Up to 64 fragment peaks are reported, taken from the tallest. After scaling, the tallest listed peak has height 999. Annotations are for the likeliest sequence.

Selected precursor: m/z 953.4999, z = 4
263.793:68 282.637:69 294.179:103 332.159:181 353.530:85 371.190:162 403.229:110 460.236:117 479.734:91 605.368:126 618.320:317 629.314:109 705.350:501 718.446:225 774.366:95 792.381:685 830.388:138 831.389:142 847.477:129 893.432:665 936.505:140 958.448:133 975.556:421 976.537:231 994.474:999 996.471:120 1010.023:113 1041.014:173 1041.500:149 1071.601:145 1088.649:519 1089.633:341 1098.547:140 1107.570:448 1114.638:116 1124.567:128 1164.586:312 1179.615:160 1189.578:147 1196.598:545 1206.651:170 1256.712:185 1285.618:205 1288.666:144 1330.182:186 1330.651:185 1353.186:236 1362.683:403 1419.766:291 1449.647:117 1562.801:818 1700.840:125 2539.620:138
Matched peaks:
  403.23 y3
  618.32 y5
  705.35 y6
  792.38 y7
  893.43 y8
  994.47 y9
  1107.57 y10
  1206.65 y11
  1562.80 y15
  1041.01 y19++
  1196.60 y22++
  605.37 b5
  718.45 b6
  847.48 b7
  975.56 b8
  1088.65 b9
  1256.71 b11
  1419.77 b12
  774.37 y7-H2O
  958.45 y18-H2O++
  1353.19 y25-H2O++
  294.18 b5-H2O++
  1071.60 b9-NH3
  1164.59 b20-H2O++
  332.16 internal PAY
  371.19 internal IEQ
Hits: {"LKYSIIEQLPAYPTLFSM[+15.9949]HPTTGVITTSSSQLDR": "confident, 98%"}
Elemental formula: C171H272N42O54S
Mass error: +4.1 ppm
Bonds covered: 17 of 33
Precursor neutral mass: 3809.970 Da
Stretches of unproven order: L1-I5, P10-A11, P13-L15, F16-H19, P20-G23, S30-Q31, L32-R34

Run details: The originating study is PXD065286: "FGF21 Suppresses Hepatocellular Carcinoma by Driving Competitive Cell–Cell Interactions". organism=Canis lupus familiaris. The sample: strain: MDCK; material: cells; genotype: FLAG-tagged ASK1 stable expression with tetracycline-inducible Scrib shRNA; extract: biotin switch, anti-FLAG immunoprecipitation of ASK1, trypsin digest. Enzymatic digestion was performed using trypsin. These spectra were measured on Q Exactive.